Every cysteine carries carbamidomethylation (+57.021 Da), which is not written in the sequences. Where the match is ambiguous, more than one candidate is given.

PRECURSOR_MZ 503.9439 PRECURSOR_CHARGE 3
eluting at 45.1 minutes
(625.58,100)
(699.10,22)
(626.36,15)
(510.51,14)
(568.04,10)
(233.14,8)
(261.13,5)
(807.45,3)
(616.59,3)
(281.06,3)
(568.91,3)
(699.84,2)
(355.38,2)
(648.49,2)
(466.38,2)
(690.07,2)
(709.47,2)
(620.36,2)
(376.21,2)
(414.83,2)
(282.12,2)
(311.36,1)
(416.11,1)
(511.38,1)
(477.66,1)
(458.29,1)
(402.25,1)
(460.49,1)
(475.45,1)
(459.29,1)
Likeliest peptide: LFDDGPRPPIVQR, probability 99%
PTMs: none
Chemical formula: C68H108N20O19
Mass error: -0.1 ppm
Intensity explained: 77%
Cleavages seen: 5 of 12
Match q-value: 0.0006
Organism: Trypanosoma cruzi
Matched peaks:
* 233.14 = a(2)
* 261.13 = b(2)
* 355.38 = y(6)++
* 466.38 = y(12)+++
* 510.51 = y(9)++
* 568.04 = y(10)++
* 625.58 = y(11)++
* 690.07 = y(12)-H2O++
* 699.10 = y(12)++
* 709.47 = y(6)

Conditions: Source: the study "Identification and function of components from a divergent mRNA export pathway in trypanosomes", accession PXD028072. This sample is of Trypanosoma cruzi Dm28c origin. The digestion used trypsin. Instrument used: LTQ Orbitrap XL ETD. Fragment masses are of low resolution, good to about 0.5 m/z.